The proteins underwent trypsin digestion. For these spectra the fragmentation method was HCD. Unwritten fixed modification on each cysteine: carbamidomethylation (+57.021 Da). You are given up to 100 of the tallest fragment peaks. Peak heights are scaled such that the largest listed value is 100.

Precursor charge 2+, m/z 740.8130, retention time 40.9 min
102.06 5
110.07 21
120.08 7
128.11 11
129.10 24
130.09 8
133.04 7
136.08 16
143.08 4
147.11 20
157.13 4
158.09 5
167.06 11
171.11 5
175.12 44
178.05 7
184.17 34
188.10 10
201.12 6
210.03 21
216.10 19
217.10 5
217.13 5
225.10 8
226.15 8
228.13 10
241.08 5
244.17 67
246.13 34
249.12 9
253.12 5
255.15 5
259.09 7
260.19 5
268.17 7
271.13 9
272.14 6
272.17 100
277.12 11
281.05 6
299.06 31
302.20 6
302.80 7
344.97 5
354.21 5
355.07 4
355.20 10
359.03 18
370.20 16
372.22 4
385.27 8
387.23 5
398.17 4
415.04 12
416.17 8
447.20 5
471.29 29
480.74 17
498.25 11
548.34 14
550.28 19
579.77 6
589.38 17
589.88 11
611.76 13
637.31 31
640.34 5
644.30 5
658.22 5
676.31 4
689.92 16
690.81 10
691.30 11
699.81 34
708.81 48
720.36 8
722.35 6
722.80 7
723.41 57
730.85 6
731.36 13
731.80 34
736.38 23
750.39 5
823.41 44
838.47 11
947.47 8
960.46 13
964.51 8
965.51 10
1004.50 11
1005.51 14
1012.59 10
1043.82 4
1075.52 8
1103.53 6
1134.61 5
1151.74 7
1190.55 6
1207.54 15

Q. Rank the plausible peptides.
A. EEM(+15.99)DHSVSPFMR
Assignment confidence: 99%

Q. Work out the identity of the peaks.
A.
a(1): 102.06
Imm-H: 110.07
Imm-F: 120.08
y(1)-NH3: 158.09
y(1): 175.12
b(2)-H2O: 241.08
b(2): 259.09
y(8)²⁺: 480.74
y(4): 550.28
y(10)-CH4SO²⁺: 579.77
y(10)²⁺: 611.76
y(5): 637.31
b(5): 658.22
precursor-CH4SO²⁺: 708.81
precursor-H2O²⁺: 731.80
y(6): 736.38
y(7): 823.41
y(8): 960.46